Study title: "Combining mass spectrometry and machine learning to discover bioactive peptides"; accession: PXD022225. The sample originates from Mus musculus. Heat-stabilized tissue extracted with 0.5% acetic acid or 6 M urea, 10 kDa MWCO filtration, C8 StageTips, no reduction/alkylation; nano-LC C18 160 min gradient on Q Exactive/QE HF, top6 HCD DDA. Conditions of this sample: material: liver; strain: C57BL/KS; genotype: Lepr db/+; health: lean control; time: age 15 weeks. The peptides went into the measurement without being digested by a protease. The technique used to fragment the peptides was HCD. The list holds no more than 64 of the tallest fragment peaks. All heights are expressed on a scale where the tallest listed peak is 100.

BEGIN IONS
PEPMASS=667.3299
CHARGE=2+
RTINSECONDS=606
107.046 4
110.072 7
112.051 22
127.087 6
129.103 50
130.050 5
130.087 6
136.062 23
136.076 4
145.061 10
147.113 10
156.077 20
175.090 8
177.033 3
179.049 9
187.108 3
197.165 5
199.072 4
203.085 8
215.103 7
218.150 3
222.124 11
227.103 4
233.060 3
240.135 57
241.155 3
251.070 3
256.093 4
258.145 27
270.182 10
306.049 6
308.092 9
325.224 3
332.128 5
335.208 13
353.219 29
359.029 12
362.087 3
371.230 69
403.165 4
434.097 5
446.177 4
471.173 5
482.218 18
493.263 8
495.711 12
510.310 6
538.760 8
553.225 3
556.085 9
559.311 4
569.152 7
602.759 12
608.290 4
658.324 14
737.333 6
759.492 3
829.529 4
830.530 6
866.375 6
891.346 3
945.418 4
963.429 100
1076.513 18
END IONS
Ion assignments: 963.429: y9 | 371.230: b3 | 240.135: b2-H2O | 129.103: y1-H2O | 353.219: b3-H2O | 258.145: b2 | 482.218: y9 2+ | 1076.513: y10 | 658.324: precursor-H2O 2+ | 147.113: y1 | 538.760: y10 2+ | 493.263: y5 | 737.333: y7 | 130.087: y1-NH3 | 866.375: y8 | 471.173: internal-PEED | 227.103: internal-PE | 945.418: y9-H2O | 608.290: y6 | 218.150: y2
Top candidate: EKLPEEDSSTAK
How sure: near certain, 99%
Elemental formula: C55H92N14O24; Monoisotopic mass: 1332.6409 Da; Precursor mass error: +3.3 ppm; Backbone bonds with an ion: 8 of 11; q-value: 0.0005; Precursor neutral mass: 1332.645 Da